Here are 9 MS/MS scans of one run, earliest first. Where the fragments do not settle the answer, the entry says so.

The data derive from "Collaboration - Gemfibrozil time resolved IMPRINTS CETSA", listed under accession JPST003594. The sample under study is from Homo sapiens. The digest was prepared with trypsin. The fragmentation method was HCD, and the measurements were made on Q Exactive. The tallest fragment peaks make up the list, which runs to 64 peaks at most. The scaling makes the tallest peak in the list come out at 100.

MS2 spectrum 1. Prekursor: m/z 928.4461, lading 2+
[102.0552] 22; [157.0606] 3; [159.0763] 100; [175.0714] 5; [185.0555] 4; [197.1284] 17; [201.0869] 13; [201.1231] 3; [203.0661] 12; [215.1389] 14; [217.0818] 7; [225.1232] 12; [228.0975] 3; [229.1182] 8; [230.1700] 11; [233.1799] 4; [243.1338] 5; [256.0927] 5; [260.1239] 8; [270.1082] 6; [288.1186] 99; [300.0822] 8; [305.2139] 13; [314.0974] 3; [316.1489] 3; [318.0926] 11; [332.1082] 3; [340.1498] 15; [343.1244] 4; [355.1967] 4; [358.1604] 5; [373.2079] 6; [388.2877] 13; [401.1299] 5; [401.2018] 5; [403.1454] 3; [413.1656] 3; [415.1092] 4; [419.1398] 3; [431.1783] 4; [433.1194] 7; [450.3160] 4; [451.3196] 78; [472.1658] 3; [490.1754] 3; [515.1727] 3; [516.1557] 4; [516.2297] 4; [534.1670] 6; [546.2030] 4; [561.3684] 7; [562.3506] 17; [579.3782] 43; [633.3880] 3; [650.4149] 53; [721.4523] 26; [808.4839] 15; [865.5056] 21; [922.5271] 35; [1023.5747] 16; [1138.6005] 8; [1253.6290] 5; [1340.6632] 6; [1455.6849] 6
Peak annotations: immonium E = 102.0552, b2 = 159.0763, internal DS-CO = 175.0714, internal DS-H2O = 185.0555, internal AE = 201.0869, internal ID-CO = 201.1231, internal DS = 203.0661, internal EI-CO = 215.1389, internal DT = 217.0818, internal EI-H2O = 225.1232, internal ID = 229.1182, internal EI = 243.1338, a3 = 260.1239, b3-H2O = 270.1082, b3 = 288.1186, internal DSD-H2O = 300.0822, whole tag = 305.2139, internal DDT-H2O = 314.0974, internal IDS = 316.1489, internal DSD = 318.0926, internal DDT = 332.1082, internal EID-H2O = 340.1498, internal EID = 358.1604, a4 = 373.2079, b4 = 401.2018, internal SDDT = 419.1398, internal IDSD = 431.1783, internal DSDD = 433.1194, y1 = 451.3196, b5 = 516.2297, y2-H2O = 561.3684, y2-NH3 = 562.3506, y2 = 579.3782, y3-NH3 = 633.3880, y3 = 650.4149, y4 = 721.4523, y5 = 808.4839, y6 = 865.5056, y7 = 922.5271, y8 = 1023.5747, y9 = 1138.6005, y10 = 1253.6290, y11 = 1340.6632, y12 = 1455.6849
Interpretation: SAEIDSDDTGGSAAQK[TMTpro]
Confidence in the match: very strong, 99%
Theoretical neutral mass: 1854.8768 Da
Precursor error: +0.5 ppm
Backbone bonds with an ion: 14 of 15
Organism: Homo sapiens
Residues whose order the peaks leave open: S1-A2

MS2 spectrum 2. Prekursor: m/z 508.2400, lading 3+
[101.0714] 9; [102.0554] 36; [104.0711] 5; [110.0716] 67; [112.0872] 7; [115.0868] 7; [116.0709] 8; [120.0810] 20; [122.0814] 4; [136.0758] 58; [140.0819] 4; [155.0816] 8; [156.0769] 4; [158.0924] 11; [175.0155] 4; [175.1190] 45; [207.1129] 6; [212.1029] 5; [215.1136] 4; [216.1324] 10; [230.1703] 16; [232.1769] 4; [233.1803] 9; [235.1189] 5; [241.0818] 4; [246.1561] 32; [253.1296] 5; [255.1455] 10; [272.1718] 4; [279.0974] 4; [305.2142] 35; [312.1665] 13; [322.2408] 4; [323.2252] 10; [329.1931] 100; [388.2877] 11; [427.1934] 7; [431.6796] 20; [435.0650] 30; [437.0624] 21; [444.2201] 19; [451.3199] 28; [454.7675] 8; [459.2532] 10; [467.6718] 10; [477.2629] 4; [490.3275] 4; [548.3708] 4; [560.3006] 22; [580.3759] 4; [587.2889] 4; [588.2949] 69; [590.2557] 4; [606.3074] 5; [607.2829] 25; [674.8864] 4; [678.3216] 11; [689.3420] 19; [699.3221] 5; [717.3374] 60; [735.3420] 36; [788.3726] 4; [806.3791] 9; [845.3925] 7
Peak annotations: immonium E = 102.0554, immonium R-NH3 = 112.0872, immonium Y = 136.0758, internal GP = 155.0816, y1-NH3 = 158.0924, y1 = 175.1190, y2-NH3 = 255.1455, y2 = 272.1718, internal YD = 279.0974, whole tag = 305.2142, y3-NH3 = 312.1665, y3 = 329.1931, y4-NH3 = 427.1934, y4 = 444.2201, b2 = 459.2532, a3 = 560.3006, b3 = 588.2949, y5-NH3 = 590.2557, y5 = 607.2829, y6 = 678.3216, a4 = 689.3420, b4-H2O = 699.3221, b4 = 717.3374, y7 = 735.3420, b5 = 788.3726, y8 = 806.3791, b6 = 845.3925
Interpretation: [TMTpro]-D[Dehydrated]GEEAGAYDGPR
Confidence in the match: moderate, 70%
Also possible: [TMTpro]-DGE[Dehydrated]EAGAYDGPR (very weak, 15%)
The fragments leave the site open.
Organism: Homo sapiens

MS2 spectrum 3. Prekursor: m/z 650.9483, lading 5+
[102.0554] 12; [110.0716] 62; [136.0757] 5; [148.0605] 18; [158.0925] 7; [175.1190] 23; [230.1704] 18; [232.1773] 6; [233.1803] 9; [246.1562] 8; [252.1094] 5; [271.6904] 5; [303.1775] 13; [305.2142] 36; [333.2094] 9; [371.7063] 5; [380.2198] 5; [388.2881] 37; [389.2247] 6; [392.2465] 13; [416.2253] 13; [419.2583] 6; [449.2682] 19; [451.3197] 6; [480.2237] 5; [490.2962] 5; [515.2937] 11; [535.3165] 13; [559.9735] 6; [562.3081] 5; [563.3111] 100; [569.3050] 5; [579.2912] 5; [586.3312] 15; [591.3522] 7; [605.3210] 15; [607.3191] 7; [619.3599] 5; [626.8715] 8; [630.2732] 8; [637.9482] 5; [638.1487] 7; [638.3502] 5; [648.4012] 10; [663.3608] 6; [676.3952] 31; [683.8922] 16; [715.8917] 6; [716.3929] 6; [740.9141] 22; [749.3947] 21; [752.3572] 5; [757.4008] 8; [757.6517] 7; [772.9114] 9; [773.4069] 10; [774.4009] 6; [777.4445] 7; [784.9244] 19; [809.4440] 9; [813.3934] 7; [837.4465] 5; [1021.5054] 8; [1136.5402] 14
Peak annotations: immonium E = 102.0554, immonium H = 110.0716, immonium Y = 136.0757, y1-NH3 = 158.0925, y1 = 175.1190, y2 = 246.1562, internal HN = 252.1094, whole tag = 305.2142, b1 = 392.2465, y4-CH4SO = 416.2253, b2 = 449.2682, y4 = 480.2237, y5-CH4SO = 515.2937, a3 = 535.3165, b3 = 563.3111, b10+++ = 569.3050, y5 = 579.2912, y6-CH4SO = 586.3312, b11+++ = 607.3191, parent-CH4SO^5 = 637.9482, parent-CH4SO^5 13C = 638.1487, parent-CH4SO^5 13C2 = 638.3502, a4 = 648.4012, internal DDK[TMTpro] = 663.3608, b4 = 676.3952, y10-CH4SO++ = 683.8922, y10++ = 715.8917, y10++ 13C = 716.3929, y11-CH4SO++ = 740.9141, y7-CH4SO = 749.3947, y11++ = 772.9114, y11++ 13C = 773.4069, b5 = 777.4445, b9++ = 784.9244, y7 = 813.3934, b7 = 1021.5054, b8 = 1136.5402
Interpretation: [TMTpro]-SGNLTEDDK[TMTpro]HNNAK[TMTpro]YAVSM[Oxidation]AR selected as M+1
Confidence in the match: very strong, 99%
Theoretical neutral mass: 3248.7030 Da
Backbone bonds with an ion: 15 of 20
Organism: Homo sapiens
Residues whose order the peaks leave open: E6-D7, N12-K14, Y15-A16, S18-M19

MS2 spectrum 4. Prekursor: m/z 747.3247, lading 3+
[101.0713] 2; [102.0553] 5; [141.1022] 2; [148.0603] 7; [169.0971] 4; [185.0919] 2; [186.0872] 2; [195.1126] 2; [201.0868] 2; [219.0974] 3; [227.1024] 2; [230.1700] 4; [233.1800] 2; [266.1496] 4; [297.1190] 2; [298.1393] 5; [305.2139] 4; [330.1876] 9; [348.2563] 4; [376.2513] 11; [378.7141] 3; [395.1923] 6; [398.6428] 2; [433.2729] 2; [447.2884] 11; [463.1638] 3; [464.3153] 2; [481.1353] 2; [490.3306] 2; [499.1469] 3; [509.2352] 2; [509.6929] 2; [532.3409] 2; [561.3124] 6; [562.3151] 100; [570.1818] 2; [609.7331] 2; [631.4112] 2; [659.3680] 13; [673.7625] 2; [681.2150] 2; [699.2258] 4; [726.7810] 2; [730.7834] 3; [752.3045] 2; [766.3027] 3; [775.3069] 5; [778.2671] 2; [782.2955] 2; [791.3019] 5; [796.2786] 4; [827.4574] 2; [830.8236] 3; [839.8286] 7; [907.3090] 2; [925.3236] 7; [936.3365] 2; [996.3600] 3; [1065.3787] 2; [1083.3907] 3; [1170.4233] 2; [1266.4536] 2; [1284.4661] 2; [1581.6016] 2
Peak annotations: immonium Q = 101.0713, immonium E = 102.0553, internal PA-CO = 141.1022, y1 = 148.0603, internal PA = 169.0971, internal QG = 186.0872, internal PP = 195.1126, y2-H2O = 201.0868, y2 = 219.0974, internal PE = 227.1024, internal PPA = 266.1496, internal PAE = 298.1393, whole tag = 305.2139, a1 = 348.2563, b1 = 376.2513, internal PPAE = 395.1923, b2 = 447.2884, internal PPAEN = 509.2352, b3 = 562.3151, b4 = 659.3680, y7-H2O = 681.2150, y7 = 699.2258, b6 = 827.4574, y9-H2O = 907.3090, y9 = 925.3236, y10 = 996.3600, y11-H2O = 1065.3787, y11 = 1083.3907, y12 = 1170.4233, y13-H2O = 1266.4536, y13 = 1284.4661, y16 = 1581.6016
Interpretation: [TMTpro]-AADPPAENSSAPEAEQGGAE plus a calcium ion in place of two protons (+37.947 Da), site not determined
Confidence in the match: strong, 90%
Organism: Homo sapiens

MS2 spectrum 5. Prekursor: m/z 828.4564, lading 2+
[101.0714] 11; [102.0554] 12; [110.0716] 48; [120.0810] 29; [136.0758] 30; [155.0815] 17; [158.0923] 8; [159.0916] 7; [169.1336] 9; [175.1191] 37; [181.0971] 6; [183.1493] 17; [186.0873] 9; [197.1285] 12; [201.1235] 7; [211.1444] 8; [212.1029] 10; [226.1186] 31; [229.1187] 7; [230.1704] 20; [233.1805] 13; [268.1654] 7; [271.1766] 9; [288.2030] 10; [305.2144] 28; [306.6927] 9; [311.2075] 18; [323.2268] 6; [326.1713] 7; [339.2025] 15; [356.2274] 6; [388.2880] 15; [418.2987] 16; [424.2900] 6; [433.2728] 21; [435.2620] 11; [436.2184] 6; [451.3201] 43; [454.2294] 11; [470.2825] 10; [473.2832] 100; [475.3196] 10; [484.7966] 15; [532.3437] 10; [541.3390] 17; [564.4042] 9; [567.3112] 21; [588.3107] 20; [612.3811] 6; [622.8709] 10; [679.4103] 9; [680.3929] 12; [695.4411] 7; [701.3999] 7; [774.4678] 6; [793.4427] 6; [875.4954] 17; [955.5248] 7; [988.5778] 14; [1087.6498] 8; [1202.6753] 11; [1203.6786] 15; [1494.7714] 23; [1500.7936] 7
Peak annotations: immonium Q = 101.0714, immonium E = 102.0554, immonium F = 120.0810, y1-NH3 = 158.0923, y1 = 175.1191, y2-NH3 = 271.1766, y2 = 288.2030, whole tag = 305.2144, b1 = 433.2728, y4 = 473.2832, b2 = 532.3437, y5 = 588.3107, b3 = 679.4103, y6 = 701.3999, b5 = 955.5248
Interpretation: [TMTpro]-QVFFELN[Deamidated]GQLR
Confidence in the match: very strong, 99%
Theoretical neutral mass: 1654.9003 Da
Precursor error: -1.3 ppm
Backbone bonds with an ion: 8 of 10
Organism: Homo sapiens
Residues whose order the peaks leave open: F4-E5, G8-Q9

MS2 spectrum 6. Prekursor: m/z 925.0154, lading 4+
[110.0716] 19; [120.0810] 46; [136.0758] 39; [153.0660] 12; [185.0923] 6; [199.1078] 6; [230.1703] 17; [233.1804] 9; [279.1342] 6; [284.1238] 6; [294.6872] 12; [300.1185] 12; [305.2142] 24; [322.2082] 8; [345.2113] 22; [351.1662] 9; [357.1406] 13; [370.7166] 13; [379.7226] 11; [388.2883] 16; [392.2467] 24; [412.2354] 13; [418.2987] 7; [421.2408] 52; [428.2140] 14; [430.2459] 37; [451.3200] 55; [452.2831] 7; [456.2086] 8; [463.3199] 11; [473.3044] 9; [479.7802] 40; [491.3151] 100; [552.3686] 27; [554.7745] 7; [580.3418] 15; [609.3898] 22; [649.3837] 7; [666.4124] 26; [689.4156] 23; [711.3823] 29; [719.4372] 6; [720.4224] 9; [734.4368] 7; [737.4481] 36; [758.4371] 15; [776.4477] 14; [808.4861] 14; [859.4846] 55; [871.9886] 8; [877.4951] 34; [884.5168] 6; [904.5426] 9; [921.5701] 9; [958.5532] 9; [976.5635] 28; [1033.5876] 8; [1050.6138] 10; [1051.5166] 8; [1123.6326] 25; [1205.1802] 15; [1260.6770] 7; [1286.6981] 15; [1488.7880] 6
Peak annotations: immonium F = 120.0810, immonium Y = 136.0758, internal PS = 185.0923, internal PT = 199.1078, internal PSD = 300.1185, whole tag = 305.2142, internal PSDG = 357.1406, b1 = 392.2467, y1 = 451.3200, y6-H2O++ = 452.2831, internal PSDGV = 456.2086, a2 = 463.3199, b2-H2O = 473.3044, b2 = 491.3151, y2 = 552.3686, y3-NH3 = 649.3837, y3 = 666.4124, b4 = 689.4156, y4-H2O = 719.4372, y4-NH3 = 720.4224, internal ATEK[TMTpro] = 734.4368, y4 = 737.4481, b5-H2O = 758.4371, b5 = 776.4477, y5 = 808.4861, b6-H2O = 859.4846, b6 = 877.4951, y6-NH3 = 904.5426, y6 = 921.5701, b7-H2O = 958.5532, b7 = 976.5635, y7-NH3 = 1033.5876, y7 = 1050.6138, b8 = 1123.6326, y18++ = 1205.1802, b9 = 1286.6981
Interpretation: [TMTpro]-SVPTSTVFYPSDGVATEK[TMTpro]AVELAANTK[TMTpro] selected as M+2
Confidence in the match: very strong, 99%
Theoretical neutral mass: 3694.0287 Da
Backbone bonds with an ion: 15 of 26
Organism: Homo sapiens
Residues whose order the peaks leave open: P3-T4, P10-V20

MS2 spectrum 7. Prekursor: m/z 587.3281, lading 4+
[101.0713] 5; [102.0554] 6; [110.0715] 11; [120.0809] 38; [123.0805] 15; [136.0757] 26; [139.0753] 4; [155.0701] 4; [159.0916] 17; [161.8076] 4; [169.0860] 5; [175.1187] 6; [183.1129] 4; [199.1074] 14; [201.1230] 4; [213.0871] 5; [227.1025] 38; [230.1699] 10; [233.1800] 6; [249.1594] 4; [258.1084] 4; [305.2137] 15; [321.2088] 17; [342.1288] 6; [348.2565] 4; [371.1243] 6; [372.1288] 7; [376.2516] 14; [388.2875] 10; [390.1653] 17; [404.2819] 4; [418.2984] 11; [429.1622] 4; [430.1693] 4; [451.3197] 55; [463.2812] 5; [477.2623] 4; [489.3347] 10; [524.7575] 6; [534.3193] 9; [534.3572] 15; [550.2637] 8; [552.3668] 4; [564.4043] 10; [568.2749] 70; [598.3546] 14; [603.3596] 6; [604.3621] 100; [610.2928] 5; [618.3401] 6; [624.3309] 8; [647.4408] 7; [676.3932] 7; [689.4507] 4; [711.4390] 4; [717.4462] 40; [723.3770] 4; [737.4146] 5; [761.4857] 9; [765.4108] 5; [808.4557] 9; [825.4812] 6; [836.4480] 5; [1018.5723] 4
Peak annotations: immonium E = 102.0554, immonium Y = 136.0757, whole tag = 305.2137, internal DPE = 342.1288, a1 = 348.2565, b1 = 376.2516, internal PEY = 390.1653, internal SDPE = 429.1622, y1 = 451.3197, b2 = 489.3347, y2-CH4SO = 534.3572, y2 = 598.3546, b3 = 604.3621, y3-CH4SO = 647.4408, a4 = 689.4507, y3 = 711.4390, b4 = 717.4462, y4-CH4SO = 761.4857, y4-NH3 = 808.4557, y4 = 825.4812, b7 = 1018.5723
Interpretation: [TMTpro]-ALDLVSDPEYINLM[Oxidation]K[TMTpro] selected as M+1
Confidence in the match: very strong, 99%
Theoretical neutral mass: 2344.2845 Da
Backbone bonds with an ion: 9 of 14
Organism: Homo sapiens
Residues whose order the peaks leave open: V5-D7, P8-I11

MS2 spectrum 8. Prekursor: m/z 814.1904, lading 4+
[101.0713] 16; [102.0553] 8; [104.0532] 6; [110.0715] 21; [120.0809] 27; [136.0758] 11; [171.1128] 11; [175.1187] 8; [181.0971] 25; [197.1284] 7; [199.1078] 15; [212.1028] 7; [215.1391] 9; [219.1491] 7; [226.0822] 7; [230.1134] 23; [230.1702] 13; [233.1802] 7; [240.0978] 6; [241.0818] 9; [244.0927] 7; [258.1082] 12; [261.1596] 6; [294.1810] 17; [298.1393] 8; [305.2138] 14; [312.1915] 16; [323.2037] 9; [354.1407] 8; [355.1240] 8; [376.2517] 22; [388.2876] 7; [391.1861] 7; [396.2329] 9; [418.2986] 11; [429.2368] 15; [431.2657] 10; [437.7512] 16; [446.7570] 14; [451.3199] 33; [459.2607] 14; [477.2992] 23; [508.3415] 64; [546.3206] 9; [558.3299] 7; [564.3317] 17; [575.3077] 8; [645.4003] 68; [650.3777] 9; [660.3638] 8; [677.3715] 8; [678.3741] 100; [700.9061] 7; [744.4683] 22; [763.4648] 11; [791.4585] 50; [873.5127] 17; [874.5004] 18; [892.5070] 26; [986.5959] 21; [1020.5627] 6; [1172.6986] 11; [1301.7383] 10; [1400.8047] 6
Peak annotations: immonium Q = 101.0713, immonium E = 102.0553, immonium M = 104.0532, immonium H = 110.0715, immonium F = 120.0809, internal PT-CO = 171.1128, internal PT-H2O = 181.0971, internal LT-H2O = 197.1284, internal PT = 199.1078, internal TQ-H2O = 212.1028, internal LT = 215.1391, internal EN-H2O = 226.0822, internal TQ = 230.1134, internal QE-H2O = 240.0978, internal EN = 244.0927, internal QE = 258.1082, internal LF = 261.1596, internal PTL-H2O = 294.1810, whole tag = 305.2138, internal PTL = 312.1915, y3++ = 323.2037, b1 = 376.2517, internal ESVL = 429.2368, y1 = 451.3199, internal PTLF = 459.2607, b2 = 477.2992, y2 = 508.3415, b3-H2O = 546.3206, internal PTLFV = 558.3299, b3 = 564.3317, y3 = 645.4003, a4 = 650.3777, b4-H2O = 660.3638, b4 = 678.3741, y10++ = 700.9061, y4 = 744.4683, a5 = 763.4648, b5 = 791.4585, y5 = 873.5127, b6-H2O = 874.5004, b6 = 892.5070, y6 = 986.5959, b7 = 1020.5627, y8 = 1172.6986, y9 = 1301.7383, y10 = 1400.8047
Interpretation: [TMTpro]-ATSNLTQENMPTLFVESVLEVHGK[TMTpro] selected as M+1
Confidence in the match: strong, 95%
Theoretical neutral mass: 3251.7357 Da
Backbone bonds with an ion: 16 of 23
Organism: Homo sapiens
Residues whose order the peaks leave open: E8-F14, S17-V18

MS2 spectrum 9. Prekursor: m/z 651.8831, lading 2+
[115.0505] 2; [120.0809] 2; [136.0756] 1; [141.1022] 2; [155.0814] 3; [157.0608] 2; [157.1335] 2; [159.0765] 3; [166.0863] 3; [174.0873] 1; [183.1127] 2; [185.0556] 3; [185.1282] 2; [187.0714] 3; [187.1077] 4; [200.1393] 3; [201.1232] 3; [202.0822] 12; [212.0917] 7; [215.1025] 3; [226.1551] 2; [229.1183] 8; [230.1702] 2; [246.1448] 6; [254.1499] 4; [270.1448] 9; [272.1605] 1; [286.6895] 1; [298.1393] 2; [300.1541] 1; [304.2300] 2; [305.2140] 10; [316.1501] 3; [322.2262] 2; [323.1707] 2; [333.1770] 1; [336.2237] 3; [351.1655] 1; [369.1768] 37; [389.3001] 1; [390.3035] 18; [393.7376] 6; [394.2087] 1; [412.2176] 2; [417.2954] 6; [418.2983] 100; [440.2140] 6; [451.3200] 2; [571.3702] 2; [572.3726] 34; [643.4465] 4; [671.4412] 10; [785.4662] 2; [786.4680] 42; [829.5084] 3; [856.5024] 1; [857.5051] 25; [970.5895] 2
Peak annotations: internal PG = 155.0814, internal AL-CO = 157.1335, internal DA-CO = 159.0765, internal SN-CO = 174.0873, internal LS-H2O = 183.1127, internal AL = 185.1282, internal DA = 187.0714, internal VD-CO = 187.1077, internal LS = 201.1232, internal SN = 202.0822, internal VD = 215.1025, y2-NH3 = 229.1183, y2 = 246.1448, internal PGV = 254.1499, internal ALS = 272.1605, internal DAL = 300.1541, whole tag = 305.2140, y3-NH3 = 316.1501, y3 = 333.1770, internal PGVD = 369.1768, a1 = 390.3035, b1 = 418.2983, internal PGVDA = 440.2140, b3 = 572.3726, a4 = 643.4465, b4 = 671.4412, b5 = 786.4680, a6 = 829.5084, b6 = 857.5051, b7 = 970.5895
Interpretation: [TMTpro]-LPGVDALSNI
Confidence in the match: very strong, 99%
Theoretical neutral mass: 1301.7516 Da
Precursor error: +0.1 ppm
Backbone bonds with an ion: 7 of 9
Organism: Homo sapiens
Peptide ends: one end was not made by the enzyme
Residues whose order the peaks leave open: P2-G3, N9-I10